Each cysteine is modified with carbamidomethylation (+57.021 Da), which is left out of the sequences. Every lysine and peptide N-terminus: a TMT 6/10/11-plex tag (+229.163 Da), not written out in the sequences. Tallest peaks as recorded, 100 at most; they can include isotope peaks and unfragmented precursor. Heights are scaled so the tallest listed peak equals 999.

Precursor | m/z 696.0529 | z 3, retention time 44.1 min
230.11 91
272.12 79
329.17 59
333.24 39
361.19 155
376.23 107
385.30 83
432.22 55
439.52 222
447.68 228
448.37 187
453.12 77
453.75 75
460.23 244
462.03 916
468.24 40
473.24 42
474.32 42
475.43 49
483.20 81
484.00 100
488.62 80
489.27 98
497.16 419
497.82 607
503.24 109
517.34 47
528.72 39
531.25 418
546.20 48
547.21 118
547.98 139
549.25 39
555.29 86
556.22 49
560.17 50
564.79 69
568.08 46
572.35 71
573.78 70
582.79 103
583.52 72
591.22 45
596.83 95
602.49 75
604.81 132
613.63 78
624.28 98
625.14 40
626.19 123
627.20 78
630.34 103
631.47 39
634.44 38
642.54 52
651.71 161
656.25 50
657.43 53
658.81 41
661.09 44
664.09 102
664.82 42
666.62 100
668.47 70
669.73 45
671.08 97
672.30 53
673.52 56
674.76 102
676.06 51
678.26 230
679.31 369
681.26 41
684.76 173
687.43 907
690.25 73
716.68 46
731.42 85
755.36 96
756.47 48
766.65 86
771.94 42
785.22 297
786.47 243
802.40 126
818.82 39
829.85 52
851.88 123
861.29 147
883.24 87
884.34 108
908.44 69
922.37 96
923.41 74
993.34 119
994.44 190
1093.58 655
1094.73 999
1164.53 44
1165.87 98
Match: LCPANHAPLQEAAVIPR
Conf.: 0.99
Mods: only the fixed ones
Calculated mass: 2085.1356 Da
Error: +0.6 ppm
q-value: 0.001
Organism: Homo sapiens
Peptide ends: one end was not made by the enzyme
Peak identities:
  272.12 y2
  385.30 y3
  462.03 b6 2+
  484.00 y4
  497.16 b7 2+
  503.24 b2
  547.21 y10 2+
  555.29 y5
  582.79 y11 2+
  626.19 y6
  651.71 y12 2+
  666.62 b10 2+
  671.08 b4
  755.36 y7
  756.47 y7 isotope
  766.65 b12 2+
  785.22 b5
  883.24 y8
  922.37 b6
  993.34 b7
  1093.58 y10
  1164.53 y11

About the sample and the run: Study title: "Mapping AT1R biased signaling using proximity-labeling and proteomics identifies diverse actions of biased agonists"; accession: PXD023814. The sample is from Homo sapiens. Experimental condition: material: cells (streptavidin-enriched proximity-labeled proteins); genotype: doxycycline-inducible AT1R-APEX overexpression; extract: biotin-streptavidin enrichment; method: TMT multiplexed labeling, Orbitrap. The digestion used trypsin. Method used for fragmentation: CID. Fragments were measured at unit resolution, so match them within 0.5 m/z.